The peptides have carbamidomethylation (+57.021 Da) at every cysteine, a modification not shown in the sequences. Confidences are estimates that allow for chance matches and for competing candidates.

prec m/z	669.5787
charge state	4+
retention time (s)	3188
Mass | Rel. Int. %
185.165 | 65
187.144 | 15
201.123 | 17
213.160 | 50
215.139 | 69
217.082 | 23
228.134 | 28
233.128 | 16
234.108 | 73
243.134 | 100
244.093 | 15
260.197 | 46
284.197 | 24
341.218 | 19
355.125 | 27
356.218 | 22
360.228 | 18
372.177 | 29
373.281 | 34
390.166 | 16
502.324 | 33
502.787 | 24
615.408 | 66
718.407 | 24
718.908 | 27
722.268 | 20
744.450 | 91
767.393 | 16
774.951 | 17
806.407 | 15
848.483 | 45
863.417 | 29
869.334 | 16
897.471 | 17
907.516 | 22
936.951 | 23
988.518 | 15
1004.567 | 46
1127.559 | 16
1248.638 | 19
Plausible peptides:
* GILEENFFDM(+15.99)SKEDPYELELLK, probability 99%
Modified residues: oxidation on M10
Elemental formula: C121H183N25O41S
Mass error: +5.0 ppm
Share of listed intensity explained: 42%
Cleavages seen: 11 of 21
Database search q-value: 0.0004
Taxon: Acetivibrio thermocellus
Residues whose order the peaks leave open: G1-L3, E4-F7, D9-K12, E13-D14, L21-K22
Marked peaks: y3^2 = 187.144, y2 = 260.197, b3 = 284.197, int ILE = 356.218, int LEE = 372.177, y3 = 373.281, int PYE = 390.166, y4 = 502.324, y8^2 = 502.787, y5 = 615.408, y6 = 744.450, y14^2 = 863.417, y7 = 907.516, y15^2 = 936.951, y8 = 1004.567, y10 = 1248.638

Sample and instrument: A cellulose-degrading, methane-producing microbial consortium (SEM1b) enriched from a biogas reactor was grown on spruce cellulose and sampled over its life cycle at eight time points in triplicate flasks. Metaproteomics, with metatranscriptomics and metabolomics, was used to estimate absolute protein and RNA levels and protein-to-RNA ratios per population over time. The sample: organism: SEM1b microbial consortium (Ruminiclostridium thermocellum, Coprothermobacter proteolyticus, Methanothermobacter thermautotrophicus and others); material: cells from culture; medium: spruce cellulose medium; time: 38 h. The protease used was trypsin. Mass spectrometer: Q Exactive. Fragmentation method: HCD.